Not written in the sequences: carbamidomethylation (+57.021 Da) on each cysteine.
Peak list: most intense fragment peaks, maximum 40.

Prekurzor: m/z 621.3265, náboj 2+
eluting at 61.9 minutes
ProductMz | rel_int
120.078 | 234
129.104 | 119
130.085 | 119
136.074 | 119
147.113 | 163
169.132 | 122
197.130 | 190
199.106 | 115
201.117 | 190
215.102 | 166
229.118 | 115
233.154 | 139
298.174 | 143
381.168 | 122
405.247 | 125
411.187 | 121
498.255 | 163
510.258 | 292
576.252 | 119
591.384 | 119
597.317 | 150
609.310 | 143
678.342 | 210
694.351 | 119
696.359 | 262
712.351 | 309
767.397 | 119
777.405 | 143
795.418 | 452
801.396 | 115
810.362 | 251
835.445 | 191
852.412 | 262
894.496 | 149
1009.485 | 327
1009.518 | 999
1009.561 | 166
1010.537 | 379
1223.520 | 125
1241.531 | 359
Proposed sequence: VPTPDVSVVDLT
Conf.: 99%
Other contenders: n/a
Modified residues: none | Formula: C55H92N12O20 | Calculated monoisotopic mass: 1240.6551 Da | Explained intensity: 41% | Bond coverage: 7 of 11 | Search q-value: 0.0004 | Source protein: Glyceraldehyde-3-phosphate dehydrogenase (GAPDHS, H2QG30) | Residues whose order the peaks leave open: V1-P2, P4-D5, V6-S7, L11-T12
Peaks accounted for:
- 169.132: a2
- 197.130: b2
- 233.154: y2
- 298.174: b3
- 411.187: internal PTPD
- 498.255: internal PDVSV
- 510.258: b5
- 678.342: b7-18
- 696.359: b7
- 777.405: b8-18
- 795.418: b8
- 894.496: b9
- 1009.518: b10

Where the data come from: Organisms in this study: Pan troglodytes and Pongo pygmaeus. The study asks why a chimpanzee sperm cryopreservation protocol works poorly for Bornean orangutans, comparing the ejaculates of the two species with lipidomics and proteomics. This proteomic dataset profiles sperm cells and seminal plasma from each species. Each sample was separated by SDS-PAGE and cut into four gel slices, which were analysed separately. The sample: material: sperm cells. The digestion used trypsin. Instrument = Orbitrap Fusion.